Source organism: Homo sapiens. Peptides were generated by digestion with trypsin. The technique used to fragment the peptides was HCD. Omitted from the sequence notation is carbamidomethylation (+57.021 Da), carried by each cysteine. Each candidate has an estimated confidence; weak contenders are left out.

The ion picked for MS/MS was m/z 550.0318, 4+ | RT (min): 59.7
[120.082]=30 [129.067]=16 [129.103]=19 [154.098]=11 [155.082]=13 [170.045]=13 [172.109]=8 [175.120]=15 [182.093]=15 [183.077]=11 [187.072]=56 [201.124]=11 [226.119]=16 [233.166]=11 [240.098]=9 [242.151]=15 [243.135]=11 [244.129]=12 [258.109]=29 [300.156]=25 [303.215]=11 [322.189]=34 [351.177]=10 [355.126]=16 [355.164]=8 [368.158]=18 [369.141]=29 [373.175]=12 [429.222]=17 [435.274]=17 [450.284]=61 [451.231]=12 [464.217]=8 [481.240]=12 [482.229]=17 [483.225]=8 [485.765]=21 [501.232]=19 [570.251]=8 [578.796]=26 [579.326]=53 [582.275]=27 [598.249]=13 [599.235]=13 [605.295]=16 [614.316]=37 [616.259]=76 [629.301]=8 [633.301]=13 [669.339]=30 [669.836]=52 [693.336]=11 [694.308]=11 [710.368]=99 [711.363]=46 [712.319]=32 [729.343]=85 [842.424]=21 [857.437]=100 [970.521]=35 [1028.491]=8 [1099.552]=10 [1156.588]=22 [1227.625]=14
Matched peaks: imm. F (120.082), int AG (129.067), y1-H2O (129.103), int GE (187.072), b2-H2O (226.119), int EQ-H2O (240.098), int LQ (242.151), int EL (243.135), b2 (244.129), int EQ (258.109), int GEL (300.156), y2 (303.215), b3-H2O (355.164), b3 (373.175), y6++ (429.222), y3 (450.284), b4-H2O (483.225), y7++ (485.765), b4 (501.232), y9++ (578.796), y4 (579.326), b5-H2O (598.249), b5-NH3 (599.235), b11-H2O++ (605.295), y10++ (614.316), b5 (616.259), y11-H2O++ (669.339), y11-NH3++ (669.836), y5-NH3 (693.336), y5 (710.368), b6-NH3 (712.319), b6 (729.343), b7 (842.424), y6 (857.437), y7 (970.521), y9 (1156.588), y10 (1227.625)
ID: DKEQDLLQAGELFMEFRK (99%)
Modified residues: none; Monoisotopic mass: 2196.0885 Da; Bonds covered: 14 of 17; Protein: 7-alpha-hydroxycholest-4-en-3-one 12-alpha-hydroxylase (CYP8B1, Q9UNU6); Location: 191-208; Order taken from the database: D1-K2, G10-E11, R17-K18